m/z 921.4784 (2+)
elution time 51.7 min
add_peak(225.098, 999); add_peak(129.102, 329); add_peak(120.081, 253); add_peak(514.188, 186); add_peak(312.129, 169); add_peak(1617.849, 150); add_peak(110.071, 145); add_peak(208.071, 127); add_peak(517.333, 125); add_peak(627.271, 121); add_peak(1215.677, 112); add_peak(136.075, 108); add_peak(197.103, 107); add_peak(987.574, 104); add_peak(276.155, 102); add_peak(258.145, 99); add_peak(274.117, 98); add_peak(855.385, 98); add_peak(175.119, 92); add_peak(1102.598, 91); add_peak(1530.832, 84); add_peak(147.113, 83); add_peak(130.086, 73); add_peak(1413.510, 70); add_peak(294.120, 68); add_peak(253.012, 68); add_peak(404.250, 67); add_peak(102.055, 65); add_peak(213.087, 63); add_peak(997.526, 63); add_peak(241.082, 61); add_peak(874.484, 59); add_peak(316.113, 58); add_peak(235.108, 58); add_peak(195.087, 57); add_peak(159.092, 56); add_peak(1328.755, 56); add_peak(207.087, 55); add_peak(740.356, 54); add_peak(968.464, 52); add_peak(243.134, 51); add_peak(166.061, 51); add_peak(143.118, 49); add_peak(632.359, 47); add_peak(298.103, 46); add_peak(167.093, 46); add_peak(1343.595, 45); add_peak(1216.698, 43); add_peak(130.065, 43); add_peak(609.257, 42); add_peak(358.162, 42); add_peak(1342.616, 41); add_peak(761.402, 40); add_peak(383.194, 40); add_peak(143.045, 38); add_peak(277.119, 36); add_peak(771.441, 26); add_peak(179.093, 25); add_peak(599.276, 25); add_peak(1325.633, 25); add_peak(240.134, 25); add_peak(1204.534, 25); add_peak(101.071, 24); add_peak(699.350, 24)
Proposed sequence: SHSSDILDLLEDLKEK
Chance of being right: 99%
Chemical formula: C79H132N20O30 | Calculated mass: 1840.9418 Da | Precursor error: +0.2 ppm | Matched intensity: 68% | Cleavages seen: 13 of 15 | Precursor neutral mass: 1840.942 Da
Fragment assignments:
b2	225.098
y1-H2O	129.102
b5	514.188
b3	312.129
y14	1617.849
imm(H)	110.071
y4	517.333
b6	627.271
y10	1215.677
a2	197.103
y8	987.574
y2	276.155
y2-H2O	258.145
b8	855.385
y9	1102.598
y13	1530.832
y1	147.113
y1-NH3	130.086
b3-H2O	294.120
y3	404.250
imm(E)	102.055
y7	874.484
y11	1328.755
b2-H2O	207.087
b7	740.356
b9	968.464
internal-LE	243.134
y5	632.359
b6-H2O	609.257
internal-LED	358.162
y6	761.402
a6	599.276
b12	1325.633

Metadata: The sample analysed here came from Prorocentrum donghaiense. Sample conditions: material: cells (field phytoplankton); setting: coastal sea, dinoflagellate bloom area; extract: tryptic peptides, high-pH reversed-phase fraction. The digestion used trypsin. Setup: Q Exactive HF, HCD.